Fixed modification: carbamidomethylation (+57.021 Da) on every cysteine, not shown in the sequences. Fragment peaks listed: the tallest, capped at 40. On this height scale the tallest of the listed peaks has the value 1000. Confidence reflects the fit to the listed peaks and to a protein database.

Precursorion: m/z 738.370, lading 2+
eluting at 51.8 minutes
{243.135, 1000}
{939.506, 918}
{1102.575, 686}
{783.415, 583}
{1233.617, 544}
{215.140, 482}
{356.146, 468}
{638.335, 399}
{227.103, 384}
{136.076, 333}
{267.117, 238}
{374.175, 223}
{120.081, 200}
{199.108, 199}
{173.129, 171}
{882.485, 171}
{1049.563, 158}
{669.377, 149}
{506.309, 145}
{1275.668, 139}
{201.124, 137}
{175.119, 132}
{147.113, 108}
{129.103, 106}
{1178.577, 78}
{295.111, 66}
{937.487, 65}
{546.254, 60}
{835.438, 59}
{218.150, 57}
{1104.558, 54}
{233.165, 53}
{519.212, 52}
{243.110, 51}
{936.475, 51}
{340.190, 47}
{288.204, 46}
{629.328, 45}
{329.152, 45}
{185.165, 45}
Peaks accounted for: y1 175.119; y2 288.204; y4 506.309; y5 669.377; y6 783.415; y7 882.485; y8 939.506; y9 1102.575; y10 1233.617; b2 243.135; b3 374.175; a2 215.140; int. MY-CO 267.117; int. MY 295.111; Imm-F 120.081; Imm-Y 136.076
Assignment: LEMYGVNYFAIR (very strong)
Formula: C69H102N16O18S
Matched intensity: 66%
Bond coverage: 9 of 11
From protein: Merlin (NF2, P35240)
Location: 214-225

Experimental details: The biological material was derived from Homo sapiens. The experiment used HCD for fragmentation.